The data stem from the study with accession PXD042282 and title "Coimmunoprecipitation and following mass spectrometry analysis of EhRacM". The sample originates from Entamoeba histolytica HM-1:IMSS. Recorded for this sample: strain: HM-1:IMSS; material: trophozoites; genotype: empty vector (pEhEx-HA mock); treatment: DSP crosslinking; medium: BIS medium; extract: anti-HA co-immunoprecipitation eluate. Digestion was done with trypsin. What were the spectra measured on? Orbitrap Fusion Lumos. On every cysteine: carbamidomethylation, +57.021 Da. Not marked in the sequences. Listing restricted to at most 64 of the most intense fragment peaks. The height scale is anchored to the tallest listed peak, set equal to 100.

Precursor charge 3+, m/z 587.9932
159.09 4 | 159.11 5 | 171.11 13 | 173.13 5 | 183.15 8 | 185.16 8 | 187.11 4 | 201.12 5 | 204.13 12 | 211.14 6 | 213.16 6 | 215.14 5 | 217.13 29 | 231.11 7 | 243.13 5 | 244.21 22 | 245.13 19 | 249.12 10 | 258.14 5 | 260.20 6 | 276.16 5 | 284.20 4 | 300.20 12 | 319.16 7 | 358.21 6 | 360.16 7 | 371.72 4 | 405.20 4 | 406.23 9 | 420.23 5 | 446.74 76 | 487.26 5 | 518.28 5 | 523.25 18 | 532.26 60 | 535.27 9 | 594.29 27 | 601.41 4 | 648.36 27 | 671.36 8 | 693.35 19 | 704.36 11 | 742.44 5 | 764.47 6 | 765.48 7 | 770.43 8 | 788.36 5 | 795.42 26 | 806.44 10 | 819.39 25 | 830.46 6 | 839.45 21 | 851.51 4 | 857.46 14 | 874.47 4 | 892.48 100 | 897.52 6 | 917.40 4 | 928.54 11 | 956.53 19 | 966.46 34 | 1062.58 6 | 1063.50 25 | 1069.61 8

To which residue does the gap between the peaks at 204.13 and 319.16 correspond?
The step is 115.03; aspartate (D) has residue mass 115.03 and matches it.

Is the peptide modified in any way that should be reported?
No.

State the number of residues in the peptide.
Peptide length = 18 residues.

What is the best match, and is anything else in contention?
{"GGVRPFGVSVLVAGFDGK": "near certain"}

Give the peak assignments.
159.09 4 unassigned | 159.11 5 unassigned | 171.11 13 unassigned | 173.13 5 unassigned | 183.15 8 unassigned | 185.16 8 unassigned | 187.11 4 y2-NH3 | 201.12 5 unassigned | 204.13 12 y2 | 211.14 6 unassigned | 213.16 6 unassigned | 215.14 5 unassigned | 217.13 29 unassigned | 231.11 7 unassigned | 243.13 5 unassigned | 244.21 22 unassigned | 245.13 19 unassigned | 249.12 10 unassigned | 258.14 5 unassigned | 260.20 6 unassigned | 276.16 5 unassigned | 284.20 4 internal LVA | 300.20 12 unassigned | 319.16 7 y3 | 358.21 6 unassigned | 360.16 7 unassigned | 371.72 4 unassigned | 405.20 4 unassigned | 406.23 9 unassigned | 420.23 5 b9-H2O++ | 446.74 76 unassigned | 487.26 5 unassigned | 518.28 5 unassigned | 523.25 18 y5 | 532.26 60 unassigned | 535.27 9 unassigned | 594.29 27 y6 | 601.41 4 unassigned | 648.36 27 y13++ | 671.36 8 b7 | 693.35 19 y7 | 704.36 11 unassigned | 742.44 5 a8 | 764.47 6 unassigned | 765.48 7 unassigned | 770.43 8 b8 | 788.36 5 unassigned | 795.42 26 unassigned | 806.44 10 y8 | 819.39 25 unassigned | 830.46 6 unassigned | 839.45 21 b9-H2O | 851.51 4 unassigned | 857.46 14 b9 | 874.47 4 unassigned | 892.48 100 unassigned | 897.52 6 unassigned | 917.40 4 unassigned | 928.54 11 a10 | 956.53 19 b10 | 966.46 34 unassigned | 1062.58 6 unassigned | 1063.50 25 unassigned | 1069.61 8 b11
Probably co-isolated: IPFDWLEEK [z=2] - b2 211.14, y2 276.16, b3 358.21, y3 405.20, y4 518.28, y5 704.36, y6 819.39, y7 966.46, y8 1063.50